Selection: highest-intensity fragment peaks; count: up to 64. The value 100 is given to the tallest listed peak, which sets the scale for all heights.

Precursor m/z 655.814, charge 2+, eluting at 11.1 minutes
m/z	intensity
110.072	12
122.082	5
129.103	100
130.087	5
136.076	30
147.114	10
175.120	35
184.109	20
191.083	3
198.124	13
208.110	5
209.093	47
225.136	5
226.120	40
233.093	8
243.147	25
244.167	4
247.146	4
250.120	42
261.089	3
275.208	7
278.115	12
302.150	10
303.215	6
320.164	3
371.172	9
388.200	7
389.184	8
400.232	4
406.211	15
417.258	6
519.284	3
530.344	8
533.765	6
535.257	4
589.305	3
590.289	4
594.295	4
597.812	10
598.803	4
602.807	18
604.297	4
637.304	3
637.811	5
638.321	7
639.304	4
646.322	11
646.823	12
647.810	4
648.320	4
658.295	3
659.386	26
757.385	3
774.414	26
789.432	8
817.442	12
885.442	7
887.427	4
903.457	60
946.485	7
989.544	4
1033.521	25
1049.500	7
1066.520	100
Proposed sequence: NYSEGLQEDKK (0.99)
Calculated monoisotopic mass: 1309.6150 Da | Explained intensity: 29% | Backbone bonds with an ion: 7 of 10
Matched peaks: y1-H2O 129.10, y1-NH3 130.09, immonium Y 136.08, y1 147.11, a2 250.12, b2-NH3 261.09, y2 275.21, b2 278.12, y4 519.28, y10-NH3 2+ 590.29, y10 2+ 598.80, y7 817.44, y8 946.49, y9 1033.52

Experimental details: Digestion was done with trypsin. Ion dissociation was performed by HCD.